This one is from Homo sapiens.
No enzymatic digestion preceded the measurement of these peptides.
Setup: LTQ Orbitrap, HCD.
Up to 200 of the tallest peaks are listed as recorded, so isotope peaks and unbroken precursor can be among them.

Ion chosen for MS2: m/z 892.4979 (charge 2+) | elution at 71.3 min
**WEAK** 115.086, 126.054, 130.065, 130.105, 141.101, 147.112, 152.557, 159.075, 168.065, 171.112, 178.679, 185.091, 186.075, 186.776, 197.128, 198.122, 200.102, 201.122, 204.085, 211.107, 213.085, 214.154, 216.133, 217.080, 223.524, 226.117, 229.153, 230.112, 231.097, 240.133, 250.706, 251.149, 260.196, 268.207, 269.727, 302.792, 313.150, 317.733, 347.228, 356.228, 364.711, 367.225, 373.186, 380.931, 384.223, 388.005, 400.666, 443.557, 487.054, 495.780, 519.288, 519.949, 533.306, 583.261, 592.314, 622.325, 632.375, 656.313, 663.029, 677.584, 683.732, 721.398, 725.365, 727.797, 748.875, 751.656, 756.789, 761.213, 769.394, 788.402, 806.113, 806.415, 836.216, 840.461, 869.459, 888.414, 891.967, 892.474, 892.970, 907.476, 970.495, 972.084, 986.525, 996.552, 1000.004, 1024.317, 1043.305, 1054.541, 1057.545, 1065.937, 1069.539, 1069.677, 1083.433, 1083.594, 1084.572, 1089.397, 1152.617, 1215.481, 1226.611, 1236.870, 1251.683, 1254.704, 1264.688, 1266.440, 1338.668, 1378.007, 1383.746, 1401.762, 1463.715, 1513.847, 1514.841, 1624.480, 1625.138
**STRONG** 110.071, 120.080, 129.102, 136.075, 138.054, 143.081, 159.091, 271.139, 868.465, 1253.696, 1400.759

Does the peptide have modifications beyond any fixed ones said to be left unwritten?
No.

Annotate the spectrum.
260.196 = y2 +KL; 347.228 = y3 +S; 533.306 = y4 +W; 632.375 = y5 +V; 996.552 = y8 +NHL; 1083.594 = y9 +S; 1253.696 = y11 +GL; 1400.759 = y12 +F; 1513.847 = y13 +I; 143.081 = b2 +AA; 271.139 = b3 +Q; 384.223 = b4 +I; 1152.617 = b11; 1251.683 = b12 +V; 1383.746 = y12-17; 115.086 = a2; 356.228 = a4; 373.186 = internal-VWS; 110.071 = imm. H; 120.080 = imm. F; 159.091 = imm. W; 1254.704 = y11 isotope; 1401.762 = y12 isotope; 1514.841 = y13 isotope

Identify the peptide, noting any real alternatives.
AAQIFGLSNHLVWSKL (confident, 99%)